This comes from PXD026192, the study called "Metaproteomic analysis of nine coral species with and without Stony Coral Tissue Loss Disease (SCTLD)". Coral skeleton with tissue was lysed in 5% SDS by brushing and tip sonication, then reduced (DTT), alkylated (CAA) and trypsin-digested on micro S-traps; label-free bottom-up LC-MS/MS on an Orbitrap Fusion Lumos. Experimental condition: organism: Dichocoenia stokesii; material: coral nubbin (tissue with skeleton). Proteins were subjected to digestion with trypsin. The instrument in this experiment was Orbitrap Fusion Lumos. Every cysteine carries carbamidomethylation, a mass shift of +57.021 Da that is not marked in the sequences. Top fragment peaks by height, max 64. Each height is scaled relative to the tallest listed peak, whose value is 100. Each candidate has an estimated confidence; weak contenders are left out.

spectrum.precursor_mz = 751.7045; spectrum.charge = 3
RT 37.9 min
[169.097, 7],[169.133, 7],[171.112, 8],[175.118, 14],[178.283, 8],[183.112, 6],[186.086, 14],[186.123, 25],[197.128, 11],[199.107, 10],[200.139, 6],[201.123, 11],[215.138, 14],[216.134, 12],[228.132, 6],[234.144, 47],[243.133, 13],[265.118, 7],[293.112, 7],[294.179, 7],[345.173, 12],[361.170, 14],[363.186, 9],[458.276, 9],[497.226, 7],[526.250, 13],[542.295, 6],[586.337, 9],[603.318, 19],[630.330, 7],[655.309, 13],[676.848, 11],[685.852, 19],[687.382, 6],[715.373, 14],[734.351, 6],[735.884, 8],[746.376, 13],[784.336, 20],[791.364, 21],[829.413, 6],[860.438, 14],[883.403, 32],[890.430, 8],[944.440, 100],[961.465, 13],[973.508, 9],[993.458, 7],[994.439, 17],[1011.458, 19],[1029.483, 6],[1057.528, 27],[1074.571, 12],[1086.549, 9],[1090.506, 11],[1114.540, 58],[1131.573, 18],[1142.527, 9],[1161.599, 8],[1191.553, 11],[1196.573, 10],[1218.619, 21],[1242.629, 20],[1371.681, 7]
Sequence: SRLTQEGGDLGKQVEEYESK (near certain)
Mods: none; Calculated monoisotopic mass: 2252.0921 Da; Intensity explained: 61%; Cleavages seen: 13 of 19; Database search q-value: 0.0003; Precursor neutral mass: 2252.092 Da; Residues whose order the peaks leave open: S1-T4, S19-K20
Marked peaks:
[169.097, 7] (unassigned),[169.133, 7] (unassigned),[171.112, 8] (internal LG),[175.118, 14] (unassigned),[178.283, 8] (unassigned),[183.112, 6] (unassigned),[186.086, 14] (unassigned),[186.123, 25] (internal GK),[197.128, 11] (internal LT-H2O),[199.107, 10] (unassigned),[200.139, 6] (internal QV-CO),[201.123, 11] (unassigned),[215.138, 14] (internal LT),[216.134, 12] (y2-H2O),[228.132, 6] (internal QV),[234.144, 47] (y2),[243.133, 13] (unassigned),[265.118, 7] (internal EY-CO),[293.112, 7] (internal EY),[294.179, 7] (unassigned),[345.173, 12] (y3-H2O),[361.170, 14] (unassigned),[363.186, 9] (y3),[458.276, 9] (b4),[497.226, 7] (y8-H2O++),[526.250, 13] (y4),[542.295, 6] (unassigned),[586.337, 9] (b5),[603.318, 19] (unassigned),[630.330, 7] (unassigned),[655.309, 13] (unassigned),[676.848, 11] (b13-H2O++),[685.852, 19] (b13++),[687.382, 6] (unassigned),[715.373, 14] (b6),[734.351, 6] (unassigned),[735.884, 8] (unassigned),[746.376, 13] (unassigned),[784.336, 20] (y6),[791.364, 21] (unassigned),[829.413, 6] (b8),[860.438, 14] (unassigned),[883.403, 32] (y7),[890.430, 8] (unassigned),[944.440, 100] (b9),[961.465, 13] (unassigned),[973.508, 9] (unassigned),[993.458, 7] (y8-H2O),[994.439, 17] (y8-NH3),[1011.458, 19] (y8),[1029.483, 6] (unassigned),[1057.528, 27] (b10),[1074.571, 12] (unassigned),[1086.549, 9] (a11),[1090.506, 11] (unassigned),[1114.540, 58] (b11),[1131.573, 18] (unassigned),[1142.527, 9] (unassigned),[1161.599, 8] (unassigned),[1191.553, 11] (unassigned),[1196.573, 10] (y10),[1218.619, 21] (unassigned),[1242.629, 20] (b12),[1371.681, 7] (unassigned)